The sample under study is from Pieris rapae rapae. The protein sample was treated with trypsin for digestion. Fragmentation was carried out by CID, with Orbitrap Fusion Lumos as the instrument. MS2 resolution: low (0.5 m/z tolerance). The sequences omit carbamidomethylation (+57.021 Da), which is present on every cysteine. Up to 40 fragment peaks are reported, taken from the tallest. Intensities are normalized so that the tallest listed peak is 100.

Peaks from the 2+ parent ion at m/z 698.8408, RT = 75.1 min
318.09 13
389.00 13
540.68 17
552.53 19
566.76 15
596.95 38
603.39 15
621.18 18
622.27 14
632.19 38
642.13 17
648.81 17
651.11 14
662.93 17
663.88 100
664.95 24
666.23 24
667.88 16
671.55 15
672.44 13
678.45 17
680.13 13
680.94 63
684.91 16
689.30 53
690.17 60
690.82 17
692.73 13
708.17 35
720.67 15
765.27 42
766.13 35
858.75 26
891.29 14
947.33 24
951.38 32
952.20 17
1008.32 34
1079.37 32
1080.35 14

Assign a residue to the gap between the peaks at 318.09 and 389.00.
For a gap of 70.91, the match is alanine (A), with residue mass 71.04.

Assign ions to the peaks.
318.09 (b3), 389.00 (b4), 540.68 (y10²⁺), 596.95 (y11²⁺), 621.18 (y5), 632.19 (b6), 689.30 (b7), 708.17 (y6), 765.27 (y7), 947.33 (b10), 951.38 (y8), 952.20 (y8+i), 1008.32 (y9), 1079.37 (y10), 1080.35 (y10+i)

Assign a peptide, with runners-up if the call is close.
GFIAGWGSGNQFR, 99%

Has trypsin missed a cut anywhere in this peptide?
Zero.

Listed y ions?
y5, y6, y7, y8, y9, y10 and y11.

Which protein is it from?
Peptidase S1 domain-containing protein (PIBRA_LOCUS12789, A0A9P0TWU4, Pieris brassicae), residues 212 to 224 (shared; other genes: 2).

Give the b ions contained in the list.
b3, b4, b6, b7 and b10.